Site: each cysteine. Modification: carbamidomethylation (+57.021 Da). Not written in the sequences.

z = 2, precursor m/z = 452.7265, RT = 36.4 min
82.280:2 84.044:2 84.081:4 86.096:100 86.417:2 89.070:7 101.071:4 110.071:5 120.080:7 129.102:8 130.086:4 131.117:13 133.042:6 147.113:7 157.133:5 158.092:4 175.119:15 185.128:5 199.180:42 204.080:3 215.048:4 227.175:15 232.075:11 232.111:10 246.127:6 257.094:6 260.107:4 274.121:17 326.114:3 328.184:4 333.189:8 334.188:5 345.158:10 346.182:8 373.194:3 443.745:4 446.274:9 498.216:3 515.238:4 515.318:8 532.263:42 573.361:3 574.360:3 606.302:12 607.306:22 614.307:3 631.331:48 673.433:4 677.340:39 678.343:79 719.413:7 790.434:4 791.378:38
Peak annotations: y1 = 175.119, y3 = 346.182, y4 = 532.263, y5 = 631.331, b2 = 274.121, b3 = 373.194, y1-17 = 158.092, y4-17 = 515.238, y5-17 = 614.307, a2 = 246.127, L/I immonium = 86.096, C(cam) immonium = 133.042
Candidate peptides:
  ICVWGNR (prob. 98%)
PTMs: only the fixed ones; Elemental formula: C39H61N13O10S; Share of listed intensity explained: 37%; Bond coverage: 4 of 6; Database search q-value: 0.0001; Neutral mass: 903.438 Da

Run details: The analysed material came from Toxoplasma gondii ME49. Conditions of this sample: strain: ME49; extract: in-gel tryptic digest. Protease for the digest: trypsin. Run on Orbitrap Eclipse.